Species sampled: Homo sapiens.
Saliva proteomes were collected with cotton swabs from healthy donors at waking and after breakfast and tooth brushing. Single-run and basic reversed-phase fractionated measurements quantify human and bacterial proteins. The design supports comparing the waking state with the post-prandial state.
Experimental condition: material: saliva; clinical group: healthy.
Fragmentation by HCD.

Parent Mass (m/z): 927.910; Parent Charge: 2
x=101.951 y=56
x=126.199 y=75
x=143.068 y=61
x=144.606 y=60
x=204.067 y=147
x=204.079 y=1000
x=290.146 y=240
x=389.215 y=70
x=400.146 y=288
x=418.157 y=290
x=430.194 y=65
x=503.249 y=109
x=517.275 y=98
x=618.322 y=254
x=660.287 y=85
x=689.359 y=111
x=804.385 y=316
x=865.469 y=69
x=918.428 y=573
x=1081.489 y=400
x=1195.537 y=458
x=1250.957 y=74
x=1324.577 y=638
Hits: {"TGSGDIENYNDATQVRD": "firm"}
Modified residues: none
Chemical formula: C74H115N23O33
Stretches of unproven order: T1-D5, R16-D17
Fragment ions:
290.146: y2
389.215: y3
400.146: b5-H2O
418.157: b5
517.275: y4
618.322: y5
660.287: b7
689.359: y6
804.385: y7
918.428: y8
1081.489: y9
1195.537: y10
1324.577: y11